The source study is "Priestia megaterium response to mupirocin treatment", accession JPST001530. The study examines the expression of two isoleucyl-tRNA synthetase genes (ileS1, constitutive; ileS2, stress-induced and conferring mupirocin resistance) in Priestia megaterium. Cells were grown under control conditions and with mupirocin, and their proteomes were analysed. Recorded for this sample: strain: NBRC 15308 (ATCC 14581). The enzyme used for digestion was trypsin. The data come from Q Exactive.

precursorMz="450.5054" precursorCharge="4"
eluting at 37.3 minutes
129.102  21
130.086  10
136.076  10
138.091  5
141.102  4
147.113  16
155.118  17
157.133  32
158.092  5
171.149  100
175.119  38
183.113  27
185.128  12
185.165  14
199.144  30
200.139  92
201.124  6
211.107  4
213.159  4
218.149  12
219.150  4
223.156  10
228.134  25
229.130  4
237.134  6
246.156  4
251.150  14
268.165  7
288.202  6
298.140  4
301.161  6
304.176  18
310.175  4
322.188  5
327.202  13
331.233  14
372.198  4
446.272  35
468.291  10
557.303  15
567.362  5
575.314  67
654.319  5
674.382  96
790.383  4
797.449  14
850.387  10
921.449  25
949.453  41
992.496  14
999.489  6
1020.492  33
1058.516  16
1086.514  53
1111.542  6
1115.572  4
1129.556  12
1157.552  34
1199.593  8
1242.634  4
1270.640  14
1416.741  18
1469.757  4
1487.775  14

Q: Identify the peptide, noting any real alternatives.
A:
1. VVLASGRPTYGMVHIAK (0.99)

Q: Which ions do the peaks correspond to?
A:
  129.102 y1-H2O
  130.086 y1-NH3
  136.076 Imm-Y
  147.113 y1
  171.149 a2
  199.144 b2
  200.139 y2-H2O
  201.124 y2-NH3
  218.149 y2
  301.161 int SGR
  322.188 int HIA
  331.233 y3
  372.198 int ASGR
  468.291 y4
  567.362 y5
  1416.741 y13
  1469.757 y14-H2O
  1487.775 y14
Looks chimeric with: NLVESIAR (2+), giving y1 175.119, b2 228.134, y2 246.156, b3 327.202, y4 446.272, y5 575.314, y6 674.382